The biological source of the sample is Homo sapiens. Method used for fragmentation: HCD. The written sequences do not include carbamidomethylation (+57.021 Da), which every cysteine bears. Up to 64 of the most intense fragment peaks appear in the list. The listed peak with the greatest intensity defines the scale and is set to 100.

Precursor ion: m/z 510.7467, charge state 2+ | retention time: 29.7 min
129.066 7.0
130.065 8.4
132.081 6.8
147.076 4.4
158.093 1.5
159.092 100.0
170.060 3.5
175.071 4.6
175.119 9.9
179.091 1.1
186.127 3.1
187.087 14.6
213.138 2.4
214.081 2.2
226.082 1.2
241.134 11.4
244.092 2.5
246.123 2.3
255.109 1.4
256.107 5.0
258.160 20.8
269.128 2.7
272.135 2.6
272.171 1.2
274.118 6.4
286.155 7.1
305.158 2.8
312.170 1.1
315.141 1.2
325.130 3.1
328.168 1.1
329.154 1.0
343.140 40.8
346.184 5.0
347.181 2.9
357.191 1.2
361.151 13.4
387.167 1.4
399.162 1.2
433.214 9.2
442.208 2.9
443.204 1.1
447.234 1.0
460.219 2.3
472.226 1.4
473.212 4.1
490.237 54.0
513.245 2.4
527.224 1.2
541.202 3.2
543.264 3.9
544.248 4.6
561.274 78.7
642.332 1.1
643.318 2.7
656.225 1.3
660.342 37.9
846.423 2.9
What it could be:
1. SSWVAGSGNR [0.99]
Mods: none
Chemical formula: C42H65N15O15
Error: +0.4 ppm
Matched intensity: 84%
Bonds covered: 7 of 9
Source protein: Sushi domain-containing protein 6 (SUSD6, Q92537)
Position in protein: 258-267
Protein's organism: Homo sapiens
Observed mass: 1019.479 Da
Residues whose order the peaks leave open: G8-N9
Ions assigned: 175.12 y1 | 346.18 y3 | 433.21 y4 | 490.24 y5 | 561.27 y6 | 660.34 y7 | 846.42 y8 | 175.07 b2 | 361.15 b3 | 460.22 b4 | 158.09 y1-NH3 | 272.14 y2-NH3 | 329.15 y3-NH3 | 472.23 y5-H2O | 473.21 y5-NH3 | 543.26 y6-H2O | 544.25 y6-NH3 | 642.33 y7-H2O | 643.32 y7-NH3 | 343.14 b3-H2O | 442.21 b4-H2O | 513.25 b5-H2O | 147.08 a2 | 129.07 int(AG) | 246.12 int(SW-CO) | 256.11 int(SW-H2O) | 258.16 int(WV-CO) | 274.12 int(SW) | 286.16 int(WV) | 357.19 int(WVA) | 159.09 imm. W